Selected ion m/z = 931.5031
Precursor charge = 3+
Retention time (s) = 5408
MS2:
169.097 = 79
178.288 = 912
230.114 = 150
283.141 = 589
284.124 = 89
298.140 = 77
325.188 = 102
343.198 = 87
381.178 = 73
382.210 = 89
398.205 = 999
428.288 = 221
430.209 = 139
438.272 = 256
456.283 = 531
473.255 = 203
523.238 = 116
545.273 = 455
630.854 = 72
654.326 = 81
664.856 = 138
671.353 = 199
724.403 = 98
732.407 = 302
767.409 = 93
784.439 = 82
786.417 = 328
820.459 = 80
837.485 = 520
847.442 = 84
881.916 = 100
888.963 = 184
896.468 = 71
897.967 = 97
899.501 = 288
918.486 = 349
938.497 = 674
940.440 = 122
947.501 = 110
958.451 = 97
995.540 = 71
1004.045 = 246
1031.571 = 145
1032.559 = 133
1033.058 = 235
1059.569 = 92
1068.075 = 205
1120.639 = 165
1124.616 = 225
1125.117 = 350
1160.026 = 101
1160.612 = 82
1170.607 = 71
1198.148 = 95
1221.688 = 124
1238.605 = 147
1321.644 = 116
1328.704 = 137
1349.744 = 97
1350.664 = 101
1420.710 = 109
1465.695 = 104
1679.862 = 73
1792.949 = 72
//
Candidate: TLAGLPGNLPSVTGASQETVLGAIFPANP (confidence 0.90)
Elemental formula: C125H202N32O40; Theoretical neutral mass: 2791.4756 Da; Precursor mass error: +4.2 ppm; Bonds covered: 12 of 28; Species: Escherichia coli; Observed mass: 2791.487 Da
Identified fragments:
y4	398.205
y3-H2O	283.141
b5	456.283
b9	837.485
y5	545.273
y8	786.417
y9	899.501
b5-H2O	438.272
a5	428.288
b12	1120.639
y2	230.114
internal FPAN	430.209
b13	1221.688
b4-H2O	325.188
b8	724.403
b15	1349.744
y3-NH3	284.124
internal LPGN	382.210
b4	343.198
b9-NH3	820.459
y4-NH3	381.178
Likely co-fragmented peptide: VLFMVDGTTTDAVDPAEIWPEFIAR, charge 3, m/z 931.80; its peaks: y6 732.407, y7 918.486, y8 1031.571, y9 1160.612, y11 1328.704, b13 1350.664, b14 1465.695

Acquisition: The analysed material came from Escherichia coli. The sample: fraction: peptide SEC fraction 6. Digestion: trypsin. Spectra were acquired by HCD fragmentation; the instrument was Orbitrap Fusion Lumos.